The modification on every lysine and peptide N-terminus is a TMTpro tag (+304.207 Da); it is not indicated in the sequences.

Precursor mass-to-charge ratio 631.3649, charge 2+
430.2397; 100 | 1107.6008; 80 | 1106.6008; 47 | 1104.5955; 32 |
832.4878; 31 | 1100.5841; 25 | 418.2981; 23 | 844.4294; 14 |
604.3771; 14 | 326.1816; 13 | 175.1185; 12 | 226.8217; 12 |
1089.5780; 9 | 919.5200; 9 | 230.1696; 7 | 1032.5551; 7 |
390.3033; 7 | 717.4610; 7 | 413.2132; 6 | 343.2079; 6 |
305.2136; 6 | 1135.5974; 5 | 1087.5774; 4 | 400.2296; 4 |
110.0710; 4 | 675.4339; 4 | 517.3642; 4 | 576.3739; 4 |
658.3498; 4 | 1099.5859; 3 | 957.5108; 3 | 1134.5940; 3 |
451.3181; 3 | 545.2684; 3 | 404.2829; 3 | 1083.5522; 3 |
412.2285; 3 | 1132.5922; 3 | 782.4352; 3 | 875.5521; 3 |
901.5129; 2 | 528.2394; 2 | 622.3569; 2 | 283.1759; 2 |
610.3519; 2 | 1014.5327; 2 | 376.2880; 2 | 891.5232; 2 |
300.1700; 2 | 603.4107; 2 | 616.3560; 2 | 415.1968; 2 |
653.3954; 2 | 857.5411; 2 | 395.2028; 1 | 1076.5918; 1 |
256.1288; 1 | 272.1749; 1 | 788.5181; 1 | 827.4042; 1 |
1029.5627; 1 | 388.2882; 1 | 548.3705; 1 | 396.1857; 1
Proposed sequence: LWIDSPAR 0.99
PTMs: only the fixed ones
Molecular formula: C52[13C]7H93N13[15N]2O15
Calculated monoisotopic mass: 1260.7151 Da
Error: +0.1 ppm
Matched intensity: 48%
Peak assignments:
175.12  y1
343.21  y3
430.24  y4
545.27  y5
658.35  y6
844.43  y7
418.30  b1
604.38  b2
717.46  b3
832.49  b4
919.52  b5
326.18  y3-NH3
412.23  y4-H2O
413.21  y4-NH3
528.24  y5-NH3
827.40  y7-NH3
901.51  b5-H2O
390.30  a1
891.52  a5
622.36  precursor-H2O++
256.13  SPA internal
272.17  WI-CO internal
300.17  WI internal
415.20  WID internal
305.21  tag ion

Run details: The digest was prepared with trypsin. For these measurements the instrument was Orbitrap Fusion Lumos.